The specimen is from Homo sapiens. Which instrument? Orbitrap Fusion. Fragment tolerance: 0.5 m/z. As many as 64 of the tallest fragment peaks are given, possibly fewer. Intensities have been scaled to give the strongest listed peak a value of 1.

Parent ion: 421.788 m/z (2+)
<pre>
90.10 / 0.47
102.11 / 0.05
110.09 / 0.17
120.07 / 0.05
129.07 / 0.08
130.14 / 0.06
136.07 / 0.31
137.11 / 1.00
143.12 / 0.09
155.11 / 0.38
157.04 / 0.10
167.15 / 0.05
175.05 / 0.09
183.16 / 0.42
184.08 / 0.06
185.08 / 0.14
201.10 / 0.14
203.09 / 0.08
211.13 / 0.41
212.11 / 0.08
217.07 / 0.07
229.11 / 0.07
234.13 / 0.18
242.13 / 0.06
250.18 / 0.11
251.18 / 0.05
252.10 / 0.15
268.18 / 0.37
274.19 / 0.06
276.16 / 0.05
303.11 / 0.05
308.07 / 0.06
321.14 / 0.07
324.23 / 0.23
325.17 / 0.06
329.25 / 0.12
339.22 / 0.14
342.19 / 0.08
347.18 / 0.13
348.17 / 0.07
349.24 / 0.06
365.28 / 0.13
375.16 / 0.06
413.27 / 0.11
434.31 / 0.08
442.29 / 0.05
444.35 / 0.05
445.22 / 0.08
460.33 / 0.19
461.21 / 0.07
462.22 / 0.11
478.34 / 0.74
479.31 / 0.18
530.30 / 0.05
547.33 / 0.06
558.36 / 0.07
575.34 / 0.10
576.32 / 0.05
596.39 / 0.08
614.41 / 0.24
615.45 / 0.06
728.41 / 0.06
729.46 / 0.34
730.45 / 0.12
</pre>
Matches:
1. IDK(+8.01)PILK(+8.01) (prob. 0.98)
Modified residues: a heavy SILAC label on K3 and a heavy SILAC label on K7
Formula: C27[13C]12H71N5[15N]4O10
Bonds covered: 6 of 6
Measured neutral mass: 841.561 Da
Labelled peaks: y1-H2O 137.11; y1 155.11; a2 201.10; b2-H2O 211.13; b2 229.11; y2-H2O 250.18; y2 268.18; b3-H2O 347.18; b3 or y6^2+ 365.28; a4 434.31; b4-H2O 444.35; b4-NH3 445.22; y4-H2O 460.33; b4 462.22; y4 478.34; y4 isotope 479.31; a5 547.33; b5-NH3 558.36; b5 575.34; b5 isotope 576.32; y5-H2O 596.39; y5 614.41; y5 isotope 615.45; y6 729.46; y6 isotope 730.45